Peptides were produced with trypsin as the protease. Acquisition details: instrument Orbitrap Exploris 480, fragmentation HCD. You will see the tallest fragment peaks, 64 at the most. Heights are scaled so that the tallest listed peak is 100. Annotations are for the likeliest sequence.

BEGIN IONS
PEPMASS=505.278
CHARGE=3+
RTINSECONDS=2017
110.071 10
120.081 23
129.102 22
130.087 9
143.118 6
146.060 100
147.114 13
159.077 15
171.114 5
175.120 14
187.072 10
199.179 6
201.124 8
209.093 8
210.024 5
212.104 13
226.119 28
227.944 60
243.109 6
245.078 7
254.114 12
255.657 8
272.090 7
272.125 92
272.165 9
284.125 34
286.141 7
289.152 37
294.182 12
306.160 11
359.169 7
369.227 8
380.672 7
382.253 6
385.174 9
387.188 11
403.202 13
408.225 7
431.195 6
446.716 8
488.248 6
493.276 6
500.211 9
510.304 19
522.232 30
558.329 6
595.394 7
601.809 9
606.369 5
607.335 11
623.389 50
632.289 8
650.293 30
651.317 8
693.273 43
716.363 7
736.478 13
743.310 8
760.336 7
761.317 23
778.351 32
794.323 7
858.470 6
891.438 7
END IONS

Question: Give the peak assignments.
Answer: b6+ = 623.389; y6+ = 778.351; y5+ = 650.293; y4+ = 522.232; y6-NH3+ = 761.317; b5+ = 510.304; y1+ = 175.120; b7+ = 736.478; y2+ = 306.160; b5++ = 255.657; y5-H2O+ = 632.289; a6+ = 595.394; y6-H2O+ = 760.336; y6-H2O++ = 380.672; y7+ = 891.438; b5-NH3+ = 493.276; b6-NH3+ = 606.369

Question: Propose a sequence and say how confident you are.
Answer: KGPVQLIQQSEMR
Certainty: 0.99

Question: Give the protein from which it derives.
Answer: BTB/POZ domain-containing protein KCTD16 (Kctd16, Q5DTY9, Mus musculus), residues 347 to 359; it is shared, with other genes numbering 2.

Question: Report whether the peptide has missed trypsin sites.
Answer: Cleavage was missed after K1, for a total of 1.

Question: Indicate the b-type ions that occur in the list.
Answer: b5, b6 and b7.